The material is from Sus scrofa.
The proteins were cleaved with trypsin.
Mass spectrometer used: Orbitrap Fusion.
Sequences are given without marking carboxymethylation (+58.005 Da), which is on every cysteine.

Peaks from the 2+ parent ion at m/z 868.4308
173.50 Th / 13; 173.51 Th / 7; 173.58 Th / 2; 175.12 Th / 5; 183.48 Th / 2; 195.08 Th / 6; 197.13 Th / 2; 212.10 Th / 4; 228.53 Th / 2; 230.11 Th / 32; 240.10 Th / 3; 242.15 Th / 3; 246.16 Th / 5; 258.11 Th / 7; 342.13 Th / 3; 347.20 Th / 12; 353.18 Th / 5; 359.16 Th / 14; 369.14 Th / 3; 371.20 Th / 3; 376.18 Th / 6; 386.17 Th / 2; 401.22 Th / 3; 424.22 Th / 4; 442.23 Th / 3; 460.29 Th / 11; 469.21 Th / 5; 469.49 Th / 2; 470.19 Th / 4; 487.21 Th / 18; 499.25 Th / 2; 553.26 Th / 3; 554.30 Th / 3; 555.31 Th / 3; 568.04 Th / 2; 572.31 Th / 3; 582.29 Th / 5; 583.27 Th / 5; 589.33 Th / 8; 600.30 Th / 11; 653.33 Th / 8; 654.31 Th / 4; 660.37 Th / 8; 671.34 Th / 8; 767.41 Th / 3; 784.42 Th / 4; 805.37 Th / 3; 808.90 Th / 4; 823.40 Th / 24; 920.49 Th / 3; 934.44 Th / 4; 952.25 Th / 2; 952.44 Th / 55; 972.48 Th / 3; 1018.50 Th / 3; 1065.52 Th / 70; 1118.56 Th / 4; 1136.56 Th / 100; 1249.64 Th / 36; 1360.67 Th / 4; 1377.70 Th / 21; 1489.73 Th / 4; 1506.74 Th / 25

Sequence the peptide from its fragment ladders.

The precursor is at m/z 868.4308, its charge is 2+, and its neutral mass is 1734.847 Da.

y ladder, read from the C-terminal end, beginning with water plus a proton (19.018):
y1 175.12: +156.10 = R
y2 246.16: +71.04 = A
y3 347.20: +101.04 = T
y4 460.29: +113.09 = L/I
y5 589.33: +129.04 = E
y6 660.37: +71.04 = A
y7 823.40: +163.03 = M(+31.99)
y8 952.44: +129.04 = E
y9 1065.52: +113.08 = L/I
y10 1136.56: +71.04 = A
y11 1249.64: +113.08 = L/I
y12 1377.70: +128.06 = Q
y13 1506.74: +129.04 = E
What is left from the last y ion to MH+: 229.11 = a gap (could be Q + T, in either order)

The b-ion series, read from the N-terminus, with a start of 1.007 (one proton):
b2 230.11: +229.10 = a gap (could be Q + T, in either order)
b3 359.16: +129.05 = E
b4 487.21: +128.05 = Q
b5 600.30: +113.09 = L/I
b6 671.34: +71.04 = A
b7 784.42: +113.08 = L/I

Putting the steps together: [229.10 Da]EQLALEM[+31.9898]AELTAR. This is not a full sequence. L is written for L/I.

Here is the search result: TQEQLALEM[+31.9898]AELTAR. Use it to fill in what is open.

Gap 229.10 -> TQ (229.106)
The peptide's calculated mass is 1734.846 Da.

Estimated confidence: very likely
Explained peaks: [(1136.56, "y10"), (1065.52, "y9"), (952.44, "y8"), (1249.64, "y11"), (230.11, "b2"), (1506.74, "y13"), (823.40, "y7"), (1377.70, "y12"), (487.21, "b4"), (359.16, "b3"), (347.20, "y3"), (600.30, "b5"), (460.29, "y4"), (589.33, "y5"), (660.37, "y6"), (671.34, "b6"), (653.33, "b6-H2O"), (258.11, "int. QE"), (246.16, "y2"), (583.27, "b5-NH3"), (175.12, "y1"), (353.18, "int. EQL-H2O"), (582.29, "b5-H2O"), (469.21, "b4-H2O"), (1360.67, "y12-NH3"), (654.31, "b6-NH3"), (808.90, "y14-H2O++"), (784.42, "b7"), (934.44, "y8-H2O"), (1489.73, "y13-NH3"), (470.19, "b4-NH3"), (212.10, "b2-H2O"), (1118.56, "y10-H2O"), (572.31, "y5-NH3"), (442.23, "int. EQLA"), (240.10, "int. QE-H2O"), (242.15, "int. QL"), (371.20, "int. EQL"), (342.13, "b3-NH3"), (386.17, "int. QEQ")]